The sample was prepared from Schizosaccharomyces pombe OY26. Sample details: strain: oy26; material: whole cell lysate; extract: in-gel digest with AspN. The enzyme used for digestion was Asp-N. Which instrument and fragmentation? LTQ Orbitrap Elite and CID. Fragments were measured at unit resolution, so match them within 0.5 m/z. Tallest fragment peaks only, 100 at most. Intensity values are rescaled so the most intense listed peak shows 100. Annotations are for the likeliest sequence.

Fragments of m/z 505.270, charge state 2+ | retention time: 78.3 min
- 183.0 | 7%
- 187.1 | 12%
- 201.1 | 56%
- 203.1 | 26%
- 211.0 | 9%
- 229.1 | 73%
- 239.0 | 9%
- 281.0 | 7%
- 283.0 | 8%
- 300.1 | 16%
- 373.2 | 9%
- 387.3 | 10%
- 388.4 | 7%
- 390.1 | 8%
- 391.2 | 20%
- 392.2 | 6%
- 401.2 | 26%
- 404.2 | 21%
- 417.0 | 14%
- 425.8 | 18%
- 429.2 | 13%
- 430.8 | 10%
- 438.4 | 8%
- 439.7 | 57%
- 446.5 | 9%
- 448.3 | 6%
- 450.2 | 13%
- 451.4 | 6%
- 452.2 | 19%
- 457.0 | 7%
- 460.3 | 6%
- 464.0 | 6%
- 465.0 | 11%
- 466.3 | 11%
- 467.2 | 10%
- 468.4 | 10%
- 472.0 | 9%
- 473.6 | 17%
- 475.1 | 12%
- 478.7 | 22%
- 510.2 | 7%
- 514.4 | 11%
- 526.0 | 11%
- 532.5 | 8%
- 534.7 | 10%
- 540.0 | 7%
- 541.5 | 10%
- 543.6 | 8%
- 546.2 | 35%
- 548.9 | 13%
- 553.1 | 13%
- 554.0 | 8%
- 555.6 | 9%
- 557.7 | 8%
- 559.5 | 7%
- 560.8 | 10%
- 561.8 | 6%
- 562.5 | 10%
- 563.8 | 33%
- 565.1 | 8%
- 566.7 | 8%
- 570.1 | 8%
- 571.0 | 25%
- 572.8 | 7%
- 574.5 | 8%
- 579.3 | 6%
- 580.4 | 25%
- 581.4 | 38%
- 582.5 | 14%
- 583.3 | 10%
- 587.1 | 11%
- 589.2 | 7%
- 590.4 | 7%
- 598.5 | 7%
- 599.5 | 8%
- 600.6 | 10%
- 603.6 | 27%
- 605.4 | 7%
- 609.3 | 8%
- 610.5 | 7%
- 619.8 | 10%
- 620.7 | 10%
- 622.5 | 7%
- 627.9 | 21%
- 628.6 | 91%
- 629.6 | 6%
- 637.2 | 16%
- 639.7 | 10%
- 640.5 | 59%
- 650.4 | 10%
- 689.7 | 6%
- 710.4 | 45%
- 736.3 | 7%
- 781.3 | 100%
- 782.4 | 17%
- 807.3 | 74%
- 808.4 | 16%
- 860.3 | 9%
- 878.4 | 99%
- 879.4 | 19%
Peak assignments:
mz,ion
203.1,y2
373.2,y4
510.2,y5
581.4,y6
710.4,y7
781.3,y8
391.2,y8^2+
229.1,b2
300.1,b3
429.2,b4
637.2,b6
736.3,b7
807.3,b8
878.4,b9
439.7,b9^2+
211.0,b2-H2O
201.1,a2
401.2,a4
582.5,y6 M+1
782.4,y8 M+1
808.4,b8 M+1
879.4,b9 M+1
Top candidate: DLAEAHVAAL
Confidence in the match: almost certain, 99%
Chemical formula: C44H72N12O15
Calculated mass: 1008.5240 Da
Explained intensity: 43%
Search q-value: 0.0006
Source protein: UDP-glucose 4-epimerase uge1 (uge1, Q9Y7X5)
Taxon: Schizosaccharomyces pombe
Observed mass: 1008.525 Da